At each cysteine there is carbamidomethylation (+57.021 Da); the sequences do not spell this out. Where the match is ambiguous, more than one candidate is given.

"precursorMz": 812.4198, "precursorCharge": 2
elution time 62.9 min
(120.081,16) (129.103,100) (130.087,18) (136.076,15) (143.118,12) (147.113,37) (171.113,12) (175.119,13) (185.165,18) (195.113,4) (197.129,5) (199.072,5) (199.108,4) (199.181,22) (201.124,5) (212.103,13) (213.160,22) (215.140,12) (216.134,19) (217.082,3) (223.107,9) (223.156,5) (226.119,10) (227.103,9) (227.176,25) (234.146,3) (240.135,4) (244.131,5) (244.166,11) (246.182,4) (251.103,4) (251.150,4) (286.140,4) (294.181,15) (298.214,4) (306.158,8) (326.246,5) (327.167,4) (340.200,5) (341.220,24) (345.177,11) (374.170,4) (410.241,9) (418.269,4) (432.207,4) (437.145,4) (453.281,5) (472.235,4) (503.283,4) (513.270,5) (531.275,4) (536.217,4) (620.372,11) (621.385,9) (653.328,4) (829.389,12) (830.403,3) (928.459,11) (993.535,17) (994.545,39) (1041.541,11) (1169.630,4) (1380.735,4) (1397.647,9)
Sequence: KDPNKLVFCEVFK, probability 0.99
Elemental formula: C75H118N18O20S | Share of listed intensity explained: 41% | Taxon: Felis catus | Residues the ladder does not order: K1-D2, P3-N4, F8-V11
Peak labels:
mz,ion
120.081,F immonium
129.103,y1-H2O
130.087,y1-NH3
147.113,y1
216.134,a2
226.119,b2-H2O
227.103,b2-NH3
244.131,b2
294.181,y2
340.200,internal-PNK
437.145,internal-FCE
453.281,internal-PNKL
536.217,internal-VFCE
829.389,y6
928.459,y7
1041.541,y8
1169.630,y9
1380.735,y11

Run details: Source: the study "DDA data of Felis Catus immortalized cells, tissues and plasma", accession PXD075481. Species of origin: Felis catus. The sample: material: brain tissue; health: healthy. The protease used was trypsin. The instrument in this experiment was Q Exactive HF; ions were fragmented by HCD.